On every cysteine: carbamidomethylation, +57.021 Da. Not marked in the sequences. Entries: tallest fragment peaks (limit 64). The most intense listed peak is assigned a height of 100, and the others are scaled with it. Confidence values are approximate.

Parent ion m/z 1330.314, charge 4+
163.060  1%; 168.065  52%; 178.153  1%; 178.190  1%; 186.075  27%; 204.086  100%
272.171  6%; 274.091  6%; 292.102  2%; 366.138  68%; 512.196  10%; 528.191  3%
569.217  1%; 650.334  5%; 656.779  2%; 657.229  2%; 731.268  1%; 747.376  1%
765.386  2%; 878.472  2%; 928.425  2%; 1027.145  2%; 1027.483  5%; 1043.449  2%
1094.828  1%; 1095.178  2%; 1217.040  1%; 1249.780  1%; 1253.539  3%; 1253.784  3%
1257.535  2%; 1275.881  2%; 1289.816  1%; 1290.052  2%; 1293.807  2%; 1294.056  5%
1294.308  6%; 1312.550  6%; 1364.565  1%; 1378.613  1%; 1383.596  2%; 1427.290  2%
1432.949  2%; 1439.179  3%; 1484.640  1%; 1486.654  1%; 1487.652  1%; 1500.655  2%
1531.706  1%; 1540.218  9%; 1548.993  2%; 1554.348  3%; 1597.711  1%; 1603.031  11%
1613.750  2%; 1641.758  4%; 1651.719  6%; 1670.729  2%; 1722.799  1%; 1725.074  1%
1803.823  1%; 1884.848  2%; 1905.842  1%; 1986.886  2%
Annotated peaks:
168.065	HexNAc-2H2O oxonium
186.075	HexNAc-H2O oxonium
204.086	HexNAc oxonium
366.138	HexHexNAc oxonium
512.196	HexHexNAcFuc oxonium
528.191	Hex2HexNAc oxonium
650.334	y6+
656.779	y12++
765.386	b8+
878.472	b9+
928.425	y8+
1027.145	Y1+++
1027.483	Y1+++ isotope
1043.449	y9+
1312.550	y12+
1383.596	y13+
1484.640	y14+
1540.218	Y1++
1641.758	Y2++
1670.729	y15+
1722.799	Y3++
1803.823	Y4++
1884.848	y17+
Putative IDs:
#1 AEIHGGSLINLTWTAPGDDYDHGTAHK, glycosylated (about 2442 Da of glycan, composition uncertain) (prob. 90%)

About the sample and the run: The peptides result from digestion with trypsin. Fragmentation technique: HCD.